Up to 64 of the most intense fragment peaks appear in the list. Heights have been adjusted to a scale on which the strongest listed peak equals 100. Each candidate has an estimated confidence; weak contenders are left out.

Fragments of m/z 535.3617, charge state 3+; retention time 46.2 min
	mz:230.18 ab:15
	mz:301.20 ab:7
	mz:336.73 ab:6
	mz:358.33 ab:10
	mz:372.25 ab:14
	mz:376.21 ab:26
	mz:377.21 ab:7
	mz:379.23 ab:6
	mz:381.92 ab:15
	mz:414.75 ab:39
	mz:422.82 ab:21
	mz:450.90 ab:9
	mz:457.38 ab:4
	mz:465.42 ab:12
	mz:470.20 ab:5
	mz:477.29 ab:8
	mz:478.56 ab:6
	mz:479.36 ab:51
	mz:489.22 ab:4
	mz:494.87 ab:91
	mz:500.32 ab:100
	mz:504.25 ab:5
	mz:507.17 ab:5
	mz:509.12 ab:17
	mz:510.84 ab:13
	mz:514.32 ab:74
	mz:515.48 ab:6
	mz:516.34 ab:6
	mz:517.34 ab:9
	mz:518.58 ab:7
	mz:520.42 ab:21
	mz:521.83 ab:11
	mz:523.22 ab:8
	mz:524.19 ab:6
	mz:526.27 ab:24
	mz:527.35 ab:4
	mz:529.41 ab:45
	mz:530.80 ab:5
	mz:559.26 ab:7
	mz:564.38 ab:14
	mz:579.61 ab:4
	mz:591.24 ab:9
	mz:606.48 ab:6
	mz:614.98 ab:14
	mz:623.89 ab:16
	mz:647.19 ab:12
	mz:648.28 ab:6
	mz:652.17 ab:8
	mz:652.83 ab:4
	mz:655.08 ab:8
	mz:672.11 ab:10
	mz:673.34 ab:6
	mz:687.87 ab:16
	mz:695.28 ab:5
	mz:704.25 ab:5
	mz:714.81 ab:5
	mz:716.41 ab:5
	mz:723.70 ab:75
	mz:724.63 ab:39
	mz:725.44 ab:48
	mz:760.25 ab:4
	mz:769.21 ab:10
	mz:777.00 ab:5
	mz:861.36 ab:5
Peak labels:
| m/z | ion |
|---|---|
| 376.21 | y1+ |
| 477.29 | y2+ |
| 479.36 | b5++ |
| 564.38 | b7++ |
| 614.98 | b8++ |
| 358.33 | y1-H2O+ |
| 517.34 | y3-NH3+ |
| 725.44 | b3-H2O+ |
| 529.41 | parent-H2O+++ |
| 377.21 | y1+ iso1 |
Top hit: [TMT6plex]-K[TMT6plex]GVTLLGTK[TMT6plex]
P(correct): 99%
PTMs: a TMT 6/10/11-plex tag on the N-terminus, a TMT 6/10/11-plex tag on K1 and a TMT 6/10/11-plex tag on K9; Formula: C65[13C]12H137N14[15N]3O18; Mass error: -0.5 ppm; Share of listed intensity explained: 22%; Cleavages seen: 3 of 8; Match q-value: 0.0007; Species: Mus musculus; Neutral mass: 1603.063 Da

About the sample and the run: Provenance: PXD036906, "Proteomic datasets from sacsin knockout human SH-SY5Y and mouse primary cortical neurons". Taxonomy: Mus musculus. The protein sample was treated with trypsin for digestion. Peptides were fragmented with CID. Fragment masses are of low resolution, good to about 0.5 m/z.